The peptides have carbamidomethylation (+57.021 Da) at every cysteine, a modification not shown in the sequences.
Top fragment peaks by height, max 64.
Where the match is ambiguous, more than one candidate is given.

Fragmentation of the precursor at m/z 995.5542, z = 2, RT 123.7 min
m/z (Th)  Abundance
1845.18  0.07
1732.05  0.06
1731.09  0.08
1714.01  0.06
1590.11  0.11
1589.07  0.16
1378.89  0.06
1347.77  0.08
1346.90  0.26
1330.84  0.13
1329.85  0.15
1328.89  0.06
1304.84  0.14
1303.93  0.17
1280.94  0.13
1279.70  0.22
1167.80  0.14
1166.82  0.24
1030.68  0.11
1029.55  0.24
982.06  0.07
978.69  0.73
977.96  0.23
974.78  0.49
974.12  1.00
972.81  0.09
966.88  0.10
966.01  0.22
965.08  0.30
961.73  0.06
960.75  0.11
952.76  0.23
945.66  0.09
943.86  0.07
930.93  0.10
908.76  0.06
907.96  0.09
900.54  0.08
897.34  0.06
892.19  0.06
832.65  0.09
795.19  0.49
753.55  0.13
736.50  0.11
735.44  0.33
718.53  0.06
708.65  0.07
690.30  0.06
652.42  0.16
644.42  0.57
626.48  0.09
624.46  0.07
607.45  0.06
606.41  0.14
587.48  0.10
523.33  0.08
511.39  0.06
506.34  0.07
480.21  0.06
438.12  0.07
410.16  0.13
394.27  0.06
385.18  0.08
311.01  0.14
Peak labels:
* 506.34 = y11-18^2
* 626.48 = y6-18
* 644.42 = y6
* 690.30 = y14^2
* 795.19 = y16^2
* 930.93 = y19^2
* 943.86 = b9-18
* 972.81 = y10
* 1029.55 = y11
* 1030.68 = y11 iso1
* 1166.82 = y12
* 1167.80 = y12 iso1
* 1279.70 = y13
* 1328.89 = b14-18
* 1346.90 = b14
* 1347.77 = b14 iso1
* 1378.89 = y14
* 1589.07 = y16
* 1590.11 = y16 iso1
* 1714.01 = b18-17
* 1731.09 = b18
* 1732.05 = b18 iso1
Ranking:
- [Carbamyl]-STGLPLVLHGGTGIPTADIK (35%)

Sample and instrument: Source species: Bacillus subtilis subsp. subtilis str. 168. Conditions of this sample: strain: 168 trp+; material: cells; extract: Lys-C digest; method: LTQ Orbitrap Elite, CID. Fragmented by CID. The fragment scans are low resolution (about ±0.5 m/z).